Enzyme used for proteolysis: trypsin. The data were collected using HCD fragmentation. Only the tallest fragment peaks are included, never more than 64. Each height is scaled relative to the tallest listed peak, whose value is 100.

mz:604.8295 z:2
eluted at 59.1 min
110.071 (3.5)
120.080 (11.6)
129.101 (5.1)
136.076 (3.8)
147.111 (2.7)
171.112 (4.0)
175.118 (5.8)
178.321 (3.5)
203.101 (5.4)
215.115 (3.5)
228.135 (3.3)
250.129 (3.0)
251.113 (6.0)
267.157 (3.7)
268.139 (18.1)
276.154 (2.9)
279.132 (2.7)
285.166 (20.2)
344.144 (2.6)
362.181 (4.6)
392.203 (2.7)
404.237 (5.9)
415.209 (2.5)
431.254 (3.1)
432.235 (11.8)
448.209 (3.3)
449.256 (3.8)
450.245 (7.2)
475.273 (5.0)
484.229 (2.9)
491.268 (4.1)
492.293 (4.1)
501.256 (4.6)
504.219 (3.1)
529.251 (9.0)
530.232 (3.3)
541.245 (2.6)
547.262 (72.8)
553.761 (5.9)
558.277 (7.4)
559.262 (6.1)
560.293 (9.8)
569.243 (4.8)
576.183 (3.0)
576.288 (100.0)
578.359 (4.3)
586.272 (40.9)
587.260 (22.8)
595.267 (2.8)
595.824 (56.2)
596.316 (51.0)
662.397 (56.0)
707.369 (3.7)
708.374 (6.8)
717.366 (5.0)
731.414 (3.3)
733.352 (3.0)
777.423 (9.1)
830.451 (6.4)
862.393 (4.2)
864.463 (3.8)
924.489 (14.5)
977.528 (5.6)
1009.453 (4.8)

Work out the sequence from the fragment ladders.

In neutral form, the 2+ precursor at m/z 604.8295 has a mass of 1207.644 Da.

y series from the C-terminal end, starting value H2O + H+ (19.018):
y1 175.118: +156.100 = R
y? 492.293: +317.175 = residues not identified by this step
y? 662.397: +170.104 = a gap that may be A + V, or G + L/I (this step gives no order)
y? 777.423: +115.026 = D
y? 924.489: +147.066 = F
Taking the last y ion from MH+ leaves 284.16 = a gap that may be Q + R (this step gives no order)

b ions, from the N-terminus, starting at a proton (1.007):
b2 285.166: +284.159 = a gap that may be Q + R (this step gives no order)
b3 432.235: +147.069 = F
b4 547.262: +115.027 = D
b6 717.366: +170.104 = a gap that may be A + V, or G + L/I (this step gives no order)
b7 830.451: +113.085 = L/I
b8 977.528: +147.077 = F
Delta (MH+ - H2O - last b): 213.11 = a gap that may be G + R, or N + V (this step gives no order)

Joining the ladders at b 977.528 and y 175.118: 57.01 = G

That gives <284.159>FD<170.104>LFGR; these steps do not settle the rest. L = Leu or Ile.

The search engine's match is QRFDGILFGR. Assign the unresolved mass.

Gap 284.159 -> QR (284.160)
Gap 170.104 -> GI (170.106)
Calculated mass 1207.646 Da; observed 1207.644 Da.

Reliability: confident, 99%
Peaks accounted for:
| m/z | ion |
|---|---|
| 120.080 | immonium F |
| 171.112 | int. GI |
| 175.118 | y1 |
| 215.115 | y2-NH3 |
| 267.157 | b2-H2O |
| 268.139 | b2-NH3 |
| 285.166 | b2 |
| 362.181 | y3-NH3 |
| 404.237 | a3 |
| 415.209 | b3-NH3 |
| 432.235 | b3 |
| 492.293 | y4 |
| 529.251 | b4-H2O |
| 530.232 | b4-NH3 |
| 547.262 | b4 |
| 586.272 | b5-H2O |
| 587.260 | b5-NH3 |
| 595.824 | p-H2O^2+ |
| 596.316 | p-NH3^2+ |
| 662.397 | y6 |
| 717.366 | b6 |
| 777.423 | y7 |
| 830.451 | b7 |
| 924.489 | y8 |
| 977.528 | b8 |